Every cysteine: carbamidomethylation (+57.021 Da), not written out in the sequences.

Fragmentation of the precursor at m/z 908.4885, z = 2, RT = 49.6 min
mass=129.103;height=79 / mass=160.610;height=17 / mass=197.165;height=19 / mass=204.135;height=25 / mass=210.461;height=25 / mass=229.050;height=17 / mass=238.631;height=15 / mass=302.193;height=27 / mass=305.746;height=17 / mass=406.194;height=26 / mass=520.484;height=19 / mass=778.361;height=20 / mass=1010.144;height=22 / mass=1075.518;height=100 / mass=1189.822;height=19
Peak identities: 204.135 is y2 +GK | 406.194 is y4 +SD | 778.361 is y8 | 1075.518 is y11 +PSI | 129.103 is y1-18
Proposed sequence: KVLTAIDPSIDSAVSDGK
Confidence: 60%
Precursor neutral mass: 1814.962 Da

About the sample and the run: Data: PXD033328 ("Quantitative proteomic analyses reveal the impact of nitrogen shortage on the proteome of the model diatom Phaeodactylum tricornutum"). Sample: Phaeodactylum tricornutum. 20 µg protein stacked in NuPAGE gel, in-gel trypsin digestion, tip-based strong cation exchange into 4 fractions, C18 desalting; nanoLC (Reprosil C18, 140 min gradient) on Q Exactive HF, data-dependent MS/MS. The sample: strain: Pt1 CCMP2561; material: cells; time: 7 days. Enzyme used for proteolysis: trypsin. Recorded with HCD fragmentation (instrument: Q Exactive HF).